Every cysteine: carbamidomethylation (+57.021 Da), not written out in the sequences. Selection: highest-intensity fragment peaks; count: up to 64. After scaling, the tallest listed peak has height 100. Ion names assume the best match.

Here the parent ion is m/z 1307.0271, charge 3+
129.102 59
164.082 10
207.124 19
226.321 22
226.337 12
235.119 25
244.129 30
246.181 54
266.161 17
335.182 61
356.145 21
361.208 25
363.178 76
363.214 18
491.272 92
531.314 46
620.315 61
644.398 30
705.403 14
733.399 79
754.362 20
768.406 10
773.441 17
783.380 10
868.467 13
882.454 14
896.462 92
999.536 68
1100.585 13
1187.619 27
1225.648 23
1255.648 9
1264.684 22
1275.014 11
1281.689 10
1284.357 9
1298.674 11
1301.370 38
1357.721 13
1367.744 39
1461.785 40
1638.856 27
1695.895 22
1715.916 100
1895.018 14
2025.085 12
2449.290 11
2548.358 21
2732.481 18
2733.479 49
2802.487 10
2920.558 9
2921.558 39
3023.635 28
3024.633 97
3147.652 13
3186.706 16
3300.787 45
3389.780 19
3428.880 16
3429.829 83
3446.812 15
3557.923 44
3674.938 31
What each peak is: {"y27+ 13C": 3024.63, "b5+": 491.27, "b8+": 896.46, "b7+": 733.40, "b4+": 363.18, "y9+": 999.54, "a4+": 335.18, "b6+": 620.32, "y2+": 246.18, "b24+ 13C": 2733.48, "y5+": 531.31, "prec-NH3+++": 1301.37, "y6+": 644.40, "DK internal": 244.13, "y27+": 3023.64, "y11+": 1187.62, "y3+": 361.21, "PH internal": 235.12, "y16-H2O+": 1695.90, "PEE internal": 356.15, "PH-CO internal": 207.12, "PHK internal": 363.21, "b24+": 2732.48, "y5++": 266.16, "y7+": 773.44, "y28+": 3186.71, "b16+": 1895.02, "a7+": 705.40, "y10+": 1100.59, "a8+": 868.47, "y13+": 1357.72, "y19+": 2025.09, "b21+": 2449.29, "b22++": 1281.69, "PHKEIY internal": 768.41, "b25-NH3+": 2802.49, "b26+": 2920.56, "b11+": 1255.65}
Best match: AGPHKEIYPYVIQELRPTLNELGISTPEELGLDKV - confident, 99%
Mods: none
Formula: C178H284N44O55
Intensity explained: 63%
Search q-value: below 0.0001

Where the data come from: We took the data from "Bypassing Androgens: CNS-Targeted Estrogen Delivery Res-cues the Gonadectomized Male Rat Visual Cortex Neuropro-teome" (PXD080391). The sample was obtained from Rattus norvegicus. Recorded for this sample: strain: Brown Norway; material: visual cortex; treatment: orchiectomy. The peptides come from proteins digested with trypsin. The measurements were made on Orbitrap Exploris 480.